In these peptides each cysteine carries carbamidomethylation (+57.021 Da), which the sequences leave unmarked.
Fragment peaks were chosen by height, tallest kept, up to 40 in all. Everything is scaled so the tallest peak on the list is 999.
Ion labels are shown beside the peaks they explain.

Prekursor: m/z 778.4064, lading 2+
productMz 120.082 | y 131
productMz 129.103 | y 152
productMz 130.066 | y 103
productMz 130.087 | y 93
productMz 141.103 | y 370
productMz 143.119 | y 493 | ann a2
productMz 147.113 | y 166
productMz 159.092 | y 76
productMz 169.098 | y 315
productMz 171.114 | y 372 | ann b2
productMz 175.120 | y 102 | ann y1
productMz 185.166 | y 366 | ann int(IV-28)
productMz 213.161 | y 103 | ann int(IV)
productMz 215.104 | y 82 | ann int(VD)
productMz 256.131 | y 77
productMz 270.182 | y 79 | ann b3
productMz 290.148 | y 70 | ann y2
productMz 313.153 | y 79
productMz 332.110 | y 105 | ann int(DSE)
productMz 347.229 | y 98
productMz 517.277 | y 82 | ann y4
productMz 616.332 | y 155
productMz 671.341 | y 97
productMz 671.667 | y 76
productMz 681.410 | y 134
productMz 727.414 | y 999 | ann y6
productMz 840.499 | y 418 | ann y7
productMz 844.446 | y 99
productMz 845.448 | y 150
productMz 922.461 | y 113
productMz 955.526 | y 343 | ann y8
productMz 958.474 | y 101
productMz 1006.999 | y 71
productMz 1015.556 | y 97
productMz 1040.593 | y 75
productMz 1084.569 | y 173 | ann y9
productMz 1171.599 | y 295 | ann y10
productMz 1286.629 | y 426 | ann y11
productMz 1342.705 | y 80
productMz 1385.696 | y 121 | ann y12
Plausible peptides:
  GIVDSEDLPLNIS(+27.99)R (fairly confident, 90%)
PTMs: formylation on S13
Molecular formula: C66H110N18O25
Mass error: +6.0 ppm
Intensity explained: 61%
Backbone bonds with an ion: 10 of 13
Neutral mass: 1554.798 Da
Order not fixed by the main ion series: G1-I2, P9-L10, N11-I12

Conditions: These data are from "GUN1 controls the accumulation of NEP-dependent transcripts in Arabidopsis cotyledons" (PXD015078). The sample was taken from Arabidopsis thaliana. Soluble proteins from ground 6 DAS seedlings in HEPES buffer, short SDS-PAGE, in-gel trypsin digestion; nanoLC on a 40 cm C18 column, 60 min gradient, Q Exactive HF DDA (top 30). Proteins were subjected to digestion with trypsin.